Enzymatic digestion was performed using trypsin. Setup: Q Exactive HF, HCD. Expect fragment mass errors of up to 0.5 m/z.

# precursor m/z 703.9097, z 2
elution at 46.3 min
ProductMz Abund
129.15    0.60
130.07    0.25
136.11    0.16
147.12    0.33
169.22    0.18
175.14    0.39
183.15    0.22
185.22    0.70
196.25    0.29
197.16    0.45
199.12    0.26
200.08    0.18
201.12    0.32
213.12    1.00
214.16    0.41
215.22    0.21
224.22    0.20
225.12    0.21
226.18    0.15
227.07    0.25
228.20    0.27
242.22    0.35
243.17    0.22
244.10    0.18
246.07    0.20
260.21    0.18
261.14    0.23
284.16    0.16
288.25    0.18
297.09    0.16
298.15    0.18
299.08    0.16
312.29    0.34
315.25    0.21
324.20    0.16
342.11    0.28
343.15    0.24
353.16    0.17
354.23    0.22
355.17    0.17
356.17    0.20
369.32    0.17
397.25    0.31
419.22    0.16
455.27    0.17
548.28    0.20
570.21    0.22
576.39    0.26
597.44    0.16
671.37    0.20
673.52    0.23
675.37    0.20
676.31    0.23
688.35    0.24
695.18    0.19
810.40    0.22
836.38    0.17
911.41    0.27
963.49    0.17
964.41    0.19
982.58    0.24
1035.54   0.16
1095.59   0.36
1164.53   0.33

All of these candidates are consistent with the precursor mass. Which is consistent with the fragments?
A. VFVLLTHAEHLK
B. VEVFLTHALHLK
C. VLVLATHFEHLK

Answer: C

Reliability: 99%
Peaks accounted for: 129.15 y1-18 | 147.12 y1 | 185.22 a2 | 213.12 b2 | 242.22 y2-18 | 260.21 y2 | 284.16 a3 | 312.29 b3 | 397.25 y3 | 548.28 y9^2 | 597.44 b6 | 695.18 precursor-18^2 | 810.40 y6 | 911.41 y7 | 982.58 y8 | 1095.59 y9